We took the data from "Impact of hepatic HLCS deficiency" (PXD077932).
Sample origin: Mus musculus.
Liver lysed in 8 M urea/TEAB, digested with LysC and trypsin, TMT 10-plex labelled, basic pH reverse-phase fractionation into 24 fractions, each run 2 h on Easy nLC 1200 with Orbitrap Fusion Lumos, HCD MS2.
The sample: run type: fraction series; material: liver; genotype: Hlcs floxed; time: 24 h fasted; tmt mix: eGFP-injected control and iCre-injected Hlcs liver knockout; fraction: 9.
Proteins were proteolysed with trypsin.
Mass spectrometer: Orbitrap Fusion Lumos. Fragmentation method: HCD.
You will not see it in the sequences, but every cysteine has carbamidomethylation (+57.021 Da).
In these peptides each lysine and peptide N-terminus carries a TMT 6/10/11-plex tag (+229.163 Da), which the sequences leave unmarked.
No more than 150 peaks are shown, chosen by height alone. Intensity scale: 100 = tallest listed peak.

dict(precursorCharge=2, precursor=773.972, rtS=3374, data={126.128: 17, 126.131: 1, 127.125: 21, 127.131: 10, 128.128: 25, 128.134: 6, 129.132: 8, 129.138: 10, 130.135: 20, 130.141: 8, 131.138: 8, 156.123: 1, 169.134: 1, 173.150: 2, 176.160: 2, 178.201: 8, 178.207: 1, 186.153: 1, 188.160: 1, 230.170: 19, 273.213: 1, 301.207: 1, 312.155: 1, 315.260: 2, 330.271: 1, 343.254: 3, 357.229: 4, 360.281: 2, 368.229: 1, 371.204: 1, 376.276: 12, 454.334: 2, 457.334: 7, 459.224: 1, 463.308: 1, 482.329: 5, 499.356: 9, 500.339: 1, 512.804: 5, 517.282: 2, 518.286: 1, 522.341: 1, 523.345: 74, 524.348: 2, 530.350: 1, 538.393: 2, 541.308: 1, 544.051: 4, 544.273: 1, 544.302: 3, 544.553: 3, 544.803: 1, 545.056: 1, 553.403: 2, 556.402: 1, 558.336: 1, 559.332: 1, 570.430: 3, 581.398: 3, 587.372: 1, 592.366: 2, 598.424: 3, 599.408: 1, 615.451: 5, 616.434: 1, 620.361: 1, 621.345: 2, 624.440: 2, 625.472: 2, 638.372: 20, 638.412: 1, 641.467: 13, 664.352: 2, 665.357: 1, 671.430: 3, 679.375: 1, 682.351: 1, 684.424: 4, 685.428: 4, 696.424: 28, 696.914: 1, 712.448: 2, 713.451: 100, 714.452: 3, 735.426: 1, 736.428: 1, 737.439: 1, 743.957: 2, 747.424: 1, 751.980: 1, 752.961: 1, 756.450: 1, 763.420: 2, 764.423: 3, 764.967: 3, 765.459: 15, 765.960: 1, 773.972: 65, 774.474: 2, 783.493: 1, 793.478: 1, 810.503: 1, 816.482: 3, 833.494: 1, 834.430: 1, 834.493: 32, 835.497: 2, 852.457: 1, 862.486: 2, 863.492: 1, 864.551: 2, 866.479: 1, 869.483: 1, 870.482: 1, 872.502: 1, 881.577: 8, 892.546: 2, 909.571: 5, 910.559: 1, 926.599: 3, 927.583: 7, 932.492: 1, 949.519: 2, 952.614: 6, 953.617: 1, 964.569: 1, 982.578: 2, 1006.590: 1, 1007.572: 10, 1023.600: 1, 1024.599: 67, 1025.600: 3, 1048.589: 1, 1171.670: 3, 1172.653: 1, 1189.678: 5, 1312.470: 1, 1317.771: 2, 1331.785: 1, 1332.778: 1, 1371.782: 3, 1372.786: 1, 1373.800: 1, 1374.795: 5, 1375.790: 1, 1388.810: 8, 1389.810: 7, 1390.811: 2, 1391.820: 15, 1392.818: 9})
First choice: LRVDPVN[Deamidated]FK, 0.99
Modified residues: deamidation on N7 | Elemental formula: C66[13C]8H121N15[15N]2O18 | Calculated monoisotopic mass: 1545.9285 Da | Observed mass: 1545.929 Da
Fragment annotation: y1 376.276, y2 523.345, y3 638.372, y4 737.439, y5 834.493, y6 949.519, y7 1048.589, b1 343.254, b2 499.356, b3 598.424, b4 713.451, b4++ 357.229, b5 810.503, b6 909.571, b7 1024.599, b7++ 512.804, b8 1171.670, y3-H2O 620.361, y3-NH3 621.345, y6-NH3 932.492, b2-NH3 482.329, b3-NH3 581.398, b4-NH3 696.424, b5-NH3 793.478, b6-NH3 892.546, b7-H2O 1006.590, b7-NH3 1007.572, a1 315.260, a3 570.430, a6 881.577, precursor-H2O++ 764.967, precursor-NH3++ 765.459, precursor++ 773.972, internal-VDP 312.155, internal-RVD 371.204, internal-PVN[Deamidated]F 459.224, intact tag 230.170, reporter 126.128, reporter 126.131, reporter 127.125, reporter 127.131, reporter 128.128, reporter 128.134, reporter 129.132, reporter 129.138, reporter 130.135, reporter 130.141, reporter 131.138, y2 iso1 524.348, b4 iso1 714.452, precursor-NH3++ iso1 765.960, precursor++ iso1 774.474, y5 iso1 835.497, b7 iso1 1025.600